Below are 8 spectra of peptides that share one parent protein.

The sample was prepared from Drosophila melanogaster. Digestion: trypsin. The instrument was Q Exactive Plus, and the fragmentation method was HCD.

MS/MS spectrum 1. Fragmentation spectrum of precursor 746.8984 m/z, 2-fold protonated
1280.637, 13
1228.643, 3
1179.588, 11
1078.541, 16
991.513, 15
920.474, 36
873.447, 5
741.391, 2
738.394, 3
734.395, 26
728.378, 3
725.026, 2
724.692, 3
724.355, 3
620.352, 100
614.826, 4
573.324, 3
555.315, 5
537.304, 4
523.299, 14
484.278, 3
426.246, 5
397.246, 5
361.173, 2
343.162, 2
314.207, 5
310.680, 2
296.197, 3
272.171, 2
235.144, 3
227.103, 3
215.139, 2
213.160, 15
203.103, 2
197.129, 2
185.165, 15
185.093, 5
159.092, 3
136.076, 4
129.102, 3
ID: VLTTSAWNPPPGPR (99%)
What each peak is: 272.17 (y2), 426.25 (y4), 523.30 (y5), 620.35 (y6), 734.40 (y7), 920.47 (y8), 991.51 (y9), 1078.54 (y10), 1179.59 (y11), 1280.64 (y12), 213.16 (b2), 314.21 (b3), 573.32 (b6), 873.45 (b8), 296.20 (b3-18), 397.25 (b4-18), 484.28 (b5-18), 555.32 (b6-18), 741.39 (b7-18), 185.17 (a2), 185.09 (TT-18 internal), 197.13 (LT-18 internal), 203.10 (TT internal), 215.14 (LT internal), 361.17 (TTSA internal), 159.09 (W immonium)

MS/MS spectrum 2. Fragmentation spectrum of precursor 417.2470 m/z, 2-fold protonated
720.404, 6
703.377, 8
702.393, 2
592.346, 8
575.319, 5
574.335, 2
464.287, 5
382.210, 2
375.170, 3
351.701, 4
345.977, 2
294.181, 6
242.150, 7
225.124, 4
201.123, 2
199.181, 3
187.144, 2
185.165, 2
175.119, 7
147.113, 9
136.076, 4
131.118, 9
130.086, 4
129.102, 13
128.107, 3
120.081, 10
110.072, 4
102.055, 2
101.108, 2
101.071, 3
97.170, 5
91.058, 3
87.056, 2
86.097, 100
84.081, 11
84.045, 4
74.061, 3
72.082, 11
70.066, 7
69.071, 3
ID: IQQGLFK (99%)
What each peak is: 147.11 (y1), 294.18 (y2), 464.29 (y4), 592.35 (y5), 720.40 (y6), 242.15 (b2), 129.10 (y1-18), 130.09 (y1-17), 575.32 (y5-17), 703.38 (y6-17), 225.12 (b2-17), 84.05 (Q-17 immonium), 84.08 (K-17 immonium), 86.10 (L/I immonium), 101.07 (Q immonium), 101.11 (K immonium), 120.08 (F immonium)

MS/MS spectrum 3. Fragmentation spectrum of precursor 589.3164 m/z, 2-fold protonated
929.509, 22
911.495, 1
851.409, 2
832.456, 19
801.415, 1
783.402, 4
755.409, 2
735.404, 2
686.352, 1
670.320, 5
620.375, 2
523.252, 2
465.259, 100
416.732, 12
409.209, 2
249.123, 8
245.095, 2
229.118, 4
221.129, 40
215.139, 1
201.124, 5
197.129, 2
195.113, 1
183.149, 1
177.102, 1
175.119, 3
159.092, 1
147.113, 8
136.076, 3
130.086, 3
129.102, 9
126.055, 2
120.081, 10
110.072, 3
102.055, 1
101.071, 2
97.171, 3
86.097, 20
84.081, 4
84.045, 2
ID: TFPPDVNFLK (99%)
What each peak is: 147.11 (y1), 620.38 (y5), 735.40 (y6), 832.46 (y7), 416.73 (y7(2+)), 929.51 (y8), 465.26 (y8(2+)), 249.12 (b2), 129.10 (y1-18), 130.09 (y1-17), 911.50 (y8-18), 221.13 (a2), 195.11 (PP internal), 409.21 (PPDV internal), 523.25 (PPDVN internal), 670.32 (PPDVNF internal), 686.35 (PDVNFL internal), 84.08 (K-17 immonium), 86.10 (L/I immonium), 120.08 (F immonium)

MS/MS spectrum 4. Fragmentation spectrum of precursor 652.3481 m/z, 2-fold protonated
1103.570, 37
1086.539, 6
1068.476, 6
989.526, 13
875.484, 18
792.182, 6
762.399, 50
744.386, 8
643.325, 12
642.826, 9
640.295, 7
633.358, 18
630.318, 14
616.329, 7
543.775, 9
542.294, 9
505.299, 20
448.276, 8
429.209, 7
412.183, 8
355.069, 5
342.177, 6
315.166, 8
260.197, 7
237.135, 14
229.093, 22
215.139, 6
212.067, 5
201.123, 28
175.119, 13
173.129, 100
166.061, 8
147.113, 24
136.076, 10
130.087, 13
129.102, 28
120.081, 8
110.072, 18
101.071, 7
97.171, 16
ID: SINNLEQGSTIK (99%)
What each peak is: 147.11 (y1), 260.20 (y2), 448.28 (y4), 505.30 (y5), 633.36 (y6), 762.40 (y7), 875.48 (y8), 989.53 (y9), 1103.57 (y10), 201.12 (b2), 315.17 (b3), 429.21 (b4), 542.29 (b5), 129.10 (y1-18), 130.09 (y1-17), 616.33 (y6-17), 744.39 (y7-18), 1086.54 (y10-17), 543.78 (y10-17(2+)), 412.18 (b4-17), 173.13 (a2), 215.14 (TI internal), 229.09 (NN internal), 342.18 (INN internal), 101.07 (Q immonium)

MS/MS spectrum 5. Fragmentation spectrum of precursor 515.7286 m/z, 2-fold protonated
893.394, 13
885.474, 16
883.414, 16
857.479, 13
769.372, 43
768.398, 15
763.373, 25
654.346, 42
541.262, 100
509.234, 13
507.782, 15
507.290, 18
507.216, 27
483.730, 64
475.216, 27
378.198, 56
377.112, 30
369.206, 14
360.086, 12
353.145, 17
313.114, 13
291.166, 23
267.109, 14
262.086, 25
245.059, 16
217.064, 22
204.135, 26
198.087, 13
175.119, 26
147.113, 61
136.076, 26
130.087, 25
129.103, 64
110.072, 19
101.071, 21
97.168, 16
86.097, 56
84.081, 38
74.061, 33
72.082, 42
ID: M(+15.99)NDIYSSGK (99%)
What each peak is: 147.11 (y1), 204.14 (y2), 291.17 (y3), 378.20 (y4), 541.26 (y5), 654.35 (y6), 769.37 (y7), 883.41 (y8), 262.09 (b2), 377.11 (b3), 129.10 (y1-18), 130.09 (y1-17), 198.09 (b2-64), 245.06 (b2-17), 313.11 (b3-64), 360.09 (b3-17), 483.73 (parent-64(2+)), 507.22 (parent-17(2+)), 84.08 (K-17 immonium), 86.10 (L/I immonium), 136.08 (Y immonium)

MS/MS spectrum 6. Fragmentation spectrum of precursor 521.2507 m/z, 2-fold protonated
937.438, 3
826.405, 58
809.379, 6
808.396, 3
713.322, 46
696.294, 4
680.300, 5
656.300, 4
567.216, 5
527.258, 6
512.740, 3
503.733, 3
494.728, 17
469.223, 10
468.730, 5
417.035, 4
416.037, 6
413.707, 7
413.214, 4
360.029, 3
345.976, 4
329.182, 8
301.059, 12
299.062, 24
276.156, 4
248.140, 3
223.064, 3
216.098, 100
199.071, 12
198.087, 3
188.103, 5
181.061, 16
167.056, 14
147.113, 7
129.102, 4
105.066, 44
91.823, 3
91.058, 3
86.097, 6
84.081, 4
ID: SQLGENHEK (99%)
What each peak is: 147.11 (y1), 276.16 (y2), 413.21 (y3), 527.26 (y4), 656.30 (y5), 713.32 (y6), 826.41 (y7), 413.71 (y7(2+)), 216.10 (b2), 329.18 (b3), 129.10 (y1-18), 696.29 (y6-17), 808.40 (y7-18), 809.38 (y7-17), 937.44 (y8-17), 468.73 (y8-18(2+)), 469.22 (y8-17(2+)), 198.09 (b2-18), 199.07 (b2-17), 188.10 (a2), 512.74 (parent-17(2+)), 84.08 (K-17 immonium), 86.10 (L/I immonium)

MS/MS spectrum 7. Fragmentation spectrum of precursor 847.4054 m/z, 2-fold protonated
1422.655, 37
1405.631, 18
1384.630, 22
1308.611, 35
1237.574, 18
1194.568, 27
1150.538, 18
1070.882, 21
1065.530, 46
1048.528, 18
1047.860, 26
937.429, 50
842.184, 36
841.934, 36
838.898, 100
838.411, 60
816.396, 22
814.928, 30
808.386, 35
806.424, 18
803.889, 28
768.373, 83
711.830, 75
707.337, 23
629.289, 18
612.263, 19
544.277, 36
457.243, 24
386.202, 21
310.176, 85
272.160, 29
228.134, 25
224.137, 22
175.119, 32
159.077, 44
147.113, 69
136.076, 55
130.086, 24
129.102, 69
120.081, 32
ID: SALNNEKETYSFYK (99%)
What each peak is: 147.11 (y1), 310.18 (y2), 457.24 (y3), 544.28 (y4), 707.34 (y5), 808.39 (y6), 937.43 (y7), 1065.53 (y8), 1194.57 (y9), 1308.61 (y10), 1422.66 (y11), 711.83 (y11(2+)), 768.37 (y12(2+)), 803.89 (y13(2+)), 159.08 (b2), 272.16 (b3), 386.20 (b4), 629.29 (b6), 1150.54 (b10), 1237.57 (b11), 1384.63 (b12), 129.10 (y1-18), 130.09 (y1-17), 1405.63 (y11-17), 612.26 (b6-17), 838.90 (parent-17(2+)), 228.13 (LN internal), 120.08 (F immonium), 136.08 (Y immonium)

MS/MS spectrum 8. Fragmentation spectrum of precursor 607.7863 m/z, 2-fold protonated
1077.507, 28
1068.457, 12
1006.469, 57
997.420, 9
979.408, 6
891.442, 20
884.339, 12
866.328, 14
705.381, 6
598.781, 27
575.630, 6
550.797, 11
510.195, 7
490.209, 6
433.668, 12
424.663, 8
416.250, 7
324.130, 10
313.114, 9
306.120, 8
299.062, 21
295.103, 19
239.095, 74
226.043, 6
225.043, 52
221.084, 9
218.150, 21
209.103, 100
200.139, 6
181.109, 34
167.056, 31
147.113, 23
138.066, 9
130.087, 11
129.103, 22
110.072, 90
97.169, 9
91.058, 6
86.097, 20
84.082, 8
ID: HADGEEGTSLAK (99%)
What each peak is: 147.11 (y1), 218.15 (y2), 705.38 (y7), 891.44 (y9), 1006.47 (y10), 1077.51 (y11), 209.10 (b2), 324.13 (b3), 510.20 (b5), 884.34 (b9), 997.42 (b10), 1068.46 (b11), 129.10 (y1-18), 130.09 (y1-17), 200.14 (y2-18), 306.12 (b3-18), 866.33 (b9-18), 433.67 (b9-18(2+)), 979.41 (b10-18), 490.21 (b10-18(2+)), 181.11 (a2), 598.78 (parent-18(2+)), 84.08 (K-17 immonium), 86.10 (L/I immonium), 110.07 (H immonium)

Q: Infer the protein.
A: Protein clueless (clu, A1ZAB5).

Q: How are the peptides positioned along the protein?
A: SINNLEQGSTIK (199-210), VLTTSAWNPPPGPR (306-319), TFPPDVNFLK (658-667), HADGEEGTSLAK (831-842), IQQGLFK (1114-1120), SALNNEKETYSFYK (1289-1302), SQLGENHEK (1303-1311), MNDIYSSGK (1333-1341).

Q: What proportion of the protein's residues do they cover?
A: The covered part amounts to 87 of 1448 residues (6%).